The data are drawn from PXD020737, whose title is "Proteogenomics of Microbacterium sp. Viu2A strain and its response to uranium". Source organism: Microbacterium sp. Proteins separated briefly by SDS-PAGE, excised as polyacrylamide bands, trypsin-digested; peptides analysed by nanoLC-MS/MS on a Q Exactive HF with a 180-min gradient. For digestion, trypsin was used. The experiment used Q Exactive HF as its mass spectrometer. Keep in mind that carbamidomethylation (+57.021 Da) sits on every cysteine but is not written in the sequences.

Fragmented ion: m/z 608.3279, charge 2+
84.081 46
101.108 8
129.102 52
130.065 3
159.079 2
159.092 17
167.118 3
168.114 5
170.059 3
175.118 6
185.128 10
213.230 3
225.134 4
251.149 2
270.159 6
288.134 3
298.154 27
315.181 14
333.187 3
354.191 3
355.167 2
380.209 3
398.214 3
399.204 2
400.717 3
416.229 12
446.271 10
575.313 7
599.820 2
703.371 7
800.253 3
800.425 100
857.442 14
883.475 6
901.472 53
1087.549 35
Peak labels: y1 +R at 175.12 | y3 +SA at 333.19 | y4 +I at 446.27 | y5 +E at 575.31 | y6 +Q at 703.37 | y7 +P at 800.43 | y7++ at 400.72 | y8 +T at 901.47 | y9 +W at 1087.55 | b2 +KW at 315.18 | b3 +T at 416.23 | b2-NH3 at 298.15 | b3-H2O at 398.21 | b3-NH3 at 399.20 | a1 at 101.11 | int. WT at 288.13 | K-NH3 immonium at 84.08 | W immonium at 159.09
Putative peptide: KWTPQEISAR, confident, 99%
PTMs: none
Molecular formula: C54H86N16O16
Error: +0.4 ppm
Matched intensity: 74%
Measured neutral mass: 1214.641 Da
Stretches of unproven order: S8-A9